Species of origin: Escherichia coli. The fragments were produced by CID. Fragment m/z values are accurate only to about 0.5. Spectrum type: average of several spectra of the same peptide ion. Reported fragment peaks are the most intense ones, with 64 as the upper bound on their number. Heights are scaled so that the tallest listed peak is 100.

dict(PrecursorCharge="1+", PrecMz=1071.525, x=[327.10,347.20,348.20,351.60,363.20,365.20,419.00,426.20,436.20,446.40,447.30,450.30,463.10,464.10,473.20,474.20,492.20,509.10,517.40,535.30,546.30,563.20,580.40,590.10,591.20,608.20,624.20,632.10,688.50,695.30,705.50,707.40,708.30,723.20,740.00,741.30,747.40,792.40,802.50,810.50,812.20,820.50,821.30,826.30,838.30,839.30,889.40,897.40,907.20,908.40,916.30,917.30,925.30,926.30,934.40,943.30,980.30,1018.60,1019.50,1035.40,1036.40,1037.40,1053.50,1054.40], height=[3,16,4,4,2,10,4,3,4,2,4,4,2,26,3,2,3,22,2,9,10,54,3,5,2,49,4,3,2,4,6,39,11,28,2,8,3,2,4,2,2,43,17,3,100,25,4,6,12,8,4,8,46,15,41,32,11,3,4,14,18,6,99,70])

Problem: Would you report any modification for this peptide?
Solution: Yes - carbamidomethylation on C6.

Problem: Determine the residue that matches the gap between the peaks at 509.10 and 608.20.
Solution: A gap of 99.10 fits valine (V), residue mass 99.07.

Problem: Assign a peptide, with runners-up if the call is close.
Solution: HNIVVC[+57.0215]DSK
How sure: near certain
Competing matches: nothing close

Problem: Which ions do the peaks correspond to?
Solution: b3 365.20, b4 464.10, y4 509.10, a5 535.30, b5 563.20, y5 608.20, y6 707.40, y6 isotope 708.30, b6 723.20, b7 838.30, b7 isotope 839.30, b8-H2O 907.20, b8 925.30, b8 isotope 926.30, y8 934.40, prec-H2O 1053.50

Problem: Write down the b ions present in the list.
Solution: b3, b4, b5, b6, b7 and b8.

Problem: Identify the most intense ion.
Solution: m/z 838.30 is due to b7, that is, the first 7 residues (HNIVVCD), charge 1+.

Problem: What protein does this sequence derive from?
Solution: NADP-dependent malic enzyme (maeB, P76558), residues 214 to 222.

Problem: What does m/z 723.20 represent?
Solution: What appears at m/z 723.20 is b6, namely the first 6 residues (HNIVVC), charge 1+.